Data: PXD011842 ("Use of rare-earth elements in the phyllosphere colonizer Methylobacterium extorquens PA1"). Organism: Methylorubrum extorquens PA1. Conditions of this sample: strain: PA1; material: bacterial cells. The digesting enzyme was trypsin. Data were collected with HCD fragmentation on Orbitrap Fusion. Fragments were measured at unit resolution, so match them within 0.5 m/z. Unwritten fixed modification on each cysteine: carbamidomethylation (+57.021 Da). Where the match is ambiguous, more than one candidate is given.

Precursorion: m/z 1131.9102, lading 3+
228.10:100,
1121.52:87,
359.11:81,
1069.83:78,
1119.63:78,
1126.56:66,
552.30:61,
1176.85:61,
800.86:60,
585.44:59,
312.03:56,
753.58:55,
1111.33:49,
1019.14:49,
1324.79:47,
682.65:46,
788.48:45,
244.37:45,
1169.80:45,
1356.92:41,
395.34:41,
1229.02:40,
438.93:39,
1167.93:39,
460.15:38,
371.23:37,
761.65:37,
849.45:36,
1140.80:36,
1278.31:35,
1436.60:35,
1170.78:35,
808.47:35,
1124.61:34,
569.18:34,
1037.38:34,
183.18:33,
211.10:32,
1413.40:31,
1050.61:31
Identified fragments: 312.03: y2 | 808.47: y8 | 1050.61: y10 | 1121.52: y11 | 1436.60: y14 | 1019.14: y20^2+ | 1176.85: y23^2+ | 1356.92: y27^2+ | 1413.40: y28^2+ | 228.10: b2 | 359.11: b3 | 569.18: b5 | 753.58: b7
Best hit: LNMPIIASAMDTVTEAPMAIAMAQNGGLGVIHR 0.90
Mass error: +0.3 ppm | Bonds covered: 12 of 32 | Source protein: Inosine-5'-monophosphate dehydrogenase (guaB, A0A1S1P243) | Protein positions: 44-76 | Organism: Methylorubrum extorquens | Measured neutral mass: 3392.709 Da